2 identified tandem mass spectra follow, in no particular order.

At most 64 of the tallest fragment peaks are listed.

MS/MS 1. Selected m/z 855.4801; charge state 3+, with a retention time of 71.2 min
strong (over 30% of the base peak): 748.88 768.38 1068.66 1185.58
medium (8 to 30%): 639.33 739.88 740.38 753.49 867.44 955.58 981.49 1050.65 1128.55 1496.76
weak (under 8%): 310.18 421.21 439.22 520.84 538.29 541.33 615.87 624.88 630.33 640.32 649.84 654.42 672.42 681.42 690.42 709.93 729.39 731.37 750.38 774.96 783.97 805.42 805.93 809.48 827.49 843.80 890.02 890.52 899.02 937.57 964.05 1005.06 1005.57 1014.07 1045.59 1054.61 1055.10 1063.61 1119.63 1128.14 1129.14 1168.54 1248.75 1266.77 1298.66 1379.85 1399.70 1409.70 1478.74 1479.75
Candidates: {"LKLGEIVTTIPTIGFNVETVEYK": "99%"}
Theoretical neutral mass: 2563.4149 Da | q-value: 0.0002 | Residues the ladder does not order: L1-E5, Y22-K23
Ions assigned:
mz,ion
310.18,y2+
439.22,y3+
538.29,y4+
639.33,y5+
768.38,y6+
867.44,y7+
981.49,y8+
1128.55,y9+
1185.58,y10+
1298.66,y11+
649.84,y11++
1399.70,y12+
1496.76,y13+
748.88,y13++
805.42,y14++
541.33,b5+
654.42,b6+
753.49,b7+
955.58,b9+
1068.66,b10+
1266.77,b12+
1379.85,b13+
690.42,b13++
899.02,b17++
1014.07,b19++
1063.61,b20++
421.21,y3-H2O+
1168.54,y10-NH3+
1478.74,y13-H2O+
739.88,y13-H2O++
740.38,y13-NH3++
937.57,b9-H2O+
1050.65,b10-H2O+
1248.75,b12-H2O+
624.88,b12-H2O++
681.42,b13-H2O++
709.93,b14-H2O++
783.97,b15-NH3++
890.02,b17-H2O++
890.52,b17-NH3++
1005.06,b19-H2O++
1054.61,b20-H2O++
1055.10,b20-NH3++
630.33,int. PTIGFN
805.93,y14++ iso1
1479.75,y13-H2O+ iso1

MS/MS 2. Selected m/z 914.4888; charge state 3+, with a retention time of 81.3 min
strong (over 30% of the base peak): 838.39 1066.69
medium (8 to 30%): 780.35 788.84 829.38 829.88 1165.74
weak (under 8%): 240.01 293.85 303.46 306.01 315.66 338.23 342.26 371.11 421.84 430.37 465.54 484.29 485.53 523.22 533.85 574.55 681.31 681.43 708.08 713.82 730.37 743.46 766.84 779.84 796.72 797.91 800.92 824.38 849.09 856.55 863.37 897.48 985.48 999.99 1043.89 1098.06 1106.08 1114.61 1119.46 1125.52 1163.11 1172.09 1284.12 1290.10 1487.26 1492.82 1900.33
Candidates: {"AVM(ox)DHISDSFLETNVPLLVLIEAAK": "90%"}
Theoretical neutral mass: 2740.4357 Da | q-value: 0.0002 | Taxon: Homo sapiens | Residues the ladder does not order: A1-F10, L11-E12, T13-N14, P16-L17, V19-L20, I21-K25
Ions assigned:
mz,ion
743.46,y7+
856.55,y8+
1066.69,y10+
533.85,y10++
1165.74,y11+
1119.46,b10+
681.31,b12++
788.84,b14++
838.39,b15++
999.99,b18++
1106.08,b20++
779.84,b14-H2O++
780.35,b14-NH3++
829.38,b15-H2O++
829.88,b15-NH3++

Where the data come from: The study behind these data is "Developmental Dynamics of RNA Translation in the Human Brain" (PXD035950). Organism(s): Homo sapiens. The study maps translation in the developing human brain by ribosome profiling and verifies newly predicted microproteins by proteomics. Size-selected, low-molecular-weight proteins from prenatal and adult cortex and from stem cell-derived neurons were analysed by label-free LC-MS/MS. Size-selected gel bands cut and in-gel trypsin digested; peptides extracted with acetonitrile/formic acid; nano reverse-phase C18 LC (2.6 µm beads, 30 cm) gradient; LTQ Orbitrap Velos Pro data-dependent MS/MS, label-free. Proteolytic enzyme: trypsin. Spectra were recorded on LTQ Orbitrap Velos using CID fragmentation.